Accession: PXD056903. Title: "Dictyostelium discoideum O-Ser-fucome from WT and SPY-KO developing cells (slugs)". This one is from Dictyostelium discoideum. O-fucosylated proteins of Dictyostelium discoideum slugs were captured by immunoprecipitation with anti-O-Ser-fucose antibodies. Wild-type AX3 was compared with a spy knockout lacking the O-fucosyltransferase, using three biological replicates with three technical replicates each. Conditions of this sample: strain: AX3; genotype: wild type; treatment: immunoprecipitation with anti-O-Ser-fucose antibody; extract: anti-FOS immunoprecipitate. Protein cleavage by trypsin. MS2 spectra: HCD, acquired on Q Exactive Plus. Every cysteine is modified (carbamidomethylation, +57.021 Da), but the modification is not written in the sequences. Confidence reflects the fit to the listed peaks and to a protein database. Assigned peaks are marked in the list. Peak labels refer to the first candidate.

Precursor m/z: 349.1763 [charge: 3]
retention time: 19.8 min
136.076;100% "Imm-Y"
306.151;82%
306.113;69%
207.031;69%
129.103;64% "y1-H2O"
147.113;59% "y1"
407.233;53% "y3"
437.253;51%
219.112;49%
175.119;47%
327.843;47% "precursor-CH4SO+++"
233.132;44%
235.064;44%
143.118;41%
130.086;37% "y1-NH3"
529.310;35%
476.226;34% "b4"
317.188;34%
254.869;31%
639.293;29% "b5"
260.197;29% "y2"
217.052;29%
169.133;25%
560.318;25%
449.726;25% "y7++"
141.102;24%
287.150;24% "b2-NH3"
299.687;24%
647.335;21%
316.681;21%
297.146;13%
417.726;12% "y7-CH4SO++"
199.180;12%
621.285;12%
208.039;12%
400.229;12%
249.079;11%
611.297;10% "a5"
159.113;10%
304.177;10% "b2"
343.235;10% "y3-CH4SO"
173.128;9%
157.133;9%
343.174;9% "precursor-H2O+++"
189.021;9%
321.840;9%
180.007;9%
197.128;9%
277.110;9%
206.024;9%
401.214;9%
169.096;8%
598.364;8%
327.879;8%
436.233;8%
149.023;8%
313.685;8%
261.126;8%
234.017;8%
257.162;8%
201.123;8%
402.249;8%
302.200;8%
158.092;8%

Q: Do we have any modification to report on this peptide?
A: Yes, the peptide has oxidation on M6.

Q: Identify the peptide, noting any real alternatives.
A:
1) FRDGYM(+15.99)IK [99%]